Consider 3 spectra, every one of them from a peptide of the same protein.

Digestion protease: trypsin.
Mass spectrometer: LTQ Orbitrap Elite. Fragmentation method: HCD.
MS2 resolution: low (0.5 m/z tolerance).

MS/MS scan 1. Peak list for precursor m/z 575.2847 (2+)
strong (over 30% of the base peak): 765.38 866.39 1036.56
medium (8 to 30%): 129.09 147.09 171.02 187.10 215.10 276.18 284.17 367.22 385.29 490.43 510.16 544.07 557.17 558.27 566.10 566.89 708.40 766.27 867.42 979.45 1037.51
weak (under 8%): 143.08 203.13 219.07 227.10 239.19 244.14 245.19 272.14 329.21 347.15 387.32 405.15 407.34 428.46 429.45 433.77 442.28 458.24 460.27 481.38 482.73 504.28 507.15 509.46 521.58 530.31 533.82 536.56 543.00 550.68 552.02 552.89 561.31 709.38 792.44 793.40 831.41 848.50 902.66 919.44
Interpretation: IGITGSTDEEK - 99%
Peak assignments: 147.09 y1+, 276.18 y2+, 405.15 y3+, 708.40 y6+, 765.38 y7+, 866.39 y8+, 433.77 y8++, 979.45 y9+, 490.43 y9++, 1036.56 y10+, 171.02 b2+, 284.17 b3+, 385.29 b4+, 442.28 b5+, 129.09 y1-H2O+, 367.22 b4-H2O+, 143.08 a2+, 566.10 prec-H2O++, 709.38 y6+ M+1, 766.27 y7+ M+1, 867.42 y8+ M+1, 1037.51 y10+ M+1

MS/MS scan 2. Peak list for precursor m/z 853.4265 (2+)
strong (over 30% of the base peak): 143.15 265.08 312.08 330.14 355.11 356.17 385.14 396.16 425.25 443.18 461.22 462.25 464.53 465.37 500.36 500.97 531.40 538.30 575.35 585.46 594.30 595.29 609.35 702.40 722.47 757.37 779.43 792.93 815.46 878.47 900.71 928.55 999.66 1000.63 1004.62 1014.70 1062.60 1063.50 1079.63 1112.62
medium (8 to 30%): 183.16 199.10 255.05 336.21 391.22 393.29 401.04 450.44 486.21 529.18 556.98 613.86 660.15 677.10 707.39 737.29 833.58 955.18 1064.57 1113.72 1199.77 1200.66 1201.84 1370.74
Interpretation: DFKPDVIIAIGGGSAMD - 99%
Peak assignments: 265.08 y2+, 336.21 y3+, 594.30 y7+, 707.39 y8+, 1004.62 y11+, 722.47 y15++, 391.22 b3+, 702.40 b6+, 815.46 b7+, 928.55 b8+, 999.66 b9+, 500.36 b9++, 1112.62 b10+, 556.98 b10++, 613.86 b12++, 1370.74 b14+, 575.35 a5+, 595.29 y7+ M+1, 1000.63 b9+ M+1, 1113.72 b10+ M+1

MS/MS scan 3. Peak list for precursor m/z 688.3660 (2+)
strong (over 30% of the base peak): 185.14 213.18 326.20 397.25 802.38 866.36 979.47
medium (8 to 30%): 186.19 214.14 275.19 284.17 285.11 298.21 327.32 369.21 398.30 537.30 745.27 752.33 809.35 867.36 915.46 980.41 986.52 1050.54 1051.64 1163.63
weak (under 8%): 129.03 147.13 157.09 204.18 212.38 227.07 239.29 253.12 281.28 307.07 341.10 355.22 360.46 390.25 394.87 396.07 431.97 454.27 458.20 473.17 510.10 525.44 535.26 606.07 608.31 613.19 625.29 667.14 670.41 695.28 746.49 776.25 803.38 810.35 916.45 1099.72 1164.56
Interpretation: VIIAIGGGSAM(+15.99)DAGK - 99%
Peak assignments: 147.13 y1+, 204.18 y2+, 275.19 y3+, 390.25 y4+, 537.30 y5+, 608.31 y6+, 695.28 y7+, 752.33 y8+, 809.35 y9+, 866.36 y10+, 979.47 y11+, 1050.54 y12+, 1163.63 y13+, 213.18 b2+, 326.20 b3+, 397.25 b4+, 986.52 b11+, 129.03 y1-H2O+, 185.14 a2+, 298.21 a3+, 369.21 a4+, 398.30 b4+ M+1, 810.35 y9+ M+1, 867.36 y10+ M+1, 980.41 y11+ M+1, 1051.64 y12+ M+1, 1164.56 y13+ M+1

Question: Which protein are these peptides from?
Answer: Aldehyde-alcohol dehydrogenase (Ccel_3198, B8I0G2, Ruminiclostridium cellulolyticum).

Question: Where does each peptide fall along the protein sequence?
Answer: DFKPDVIIAIGGGSAMD (538-554), VIIAIGGGSAMDAGK (543-557), IGITGSTDEEK (786-796).

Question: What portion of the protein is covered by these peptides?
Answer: Coverage: 31 of 867 residues, 4%.